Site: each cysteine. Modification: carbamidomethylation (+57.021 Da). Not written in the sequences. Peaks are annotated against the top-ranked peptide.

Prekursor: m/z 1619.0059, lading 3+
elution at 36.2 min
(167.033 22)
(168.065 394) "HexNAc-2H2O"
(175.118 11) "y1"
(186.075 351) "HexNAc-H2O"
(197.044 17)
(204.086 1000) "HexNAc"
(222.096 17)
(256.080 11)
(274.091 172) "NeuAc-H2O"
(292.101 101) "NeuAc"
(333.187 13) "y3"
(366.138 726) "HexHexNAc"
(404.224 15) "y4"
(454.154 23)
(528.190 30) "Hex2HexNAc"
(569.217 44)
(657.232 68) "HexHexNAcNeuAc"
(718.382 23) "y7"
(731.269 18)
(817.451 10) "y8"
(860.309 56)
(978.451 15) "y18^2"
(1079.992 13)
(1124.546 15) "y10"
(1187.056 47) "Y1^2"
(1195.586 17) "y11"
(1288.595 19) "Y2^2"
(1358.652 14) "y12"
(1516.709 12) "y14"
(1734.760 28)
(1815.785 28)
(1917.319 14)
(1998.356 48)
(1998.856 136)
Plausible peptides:
1. ITPNNN(+2684.97)GTYACFVSNLATGR | 90%
Mods: an N-glycan of composition HexNAc7Hex6NeuAc1 on N6
Chemical formula: C195H312N36O104S
Theoretical neutral mass: 4853.9953 Da
Mass error: +0.1 ppm
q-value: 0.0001

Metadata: The peptides result from digestion with trypsin. Fragmentation mode: HCD.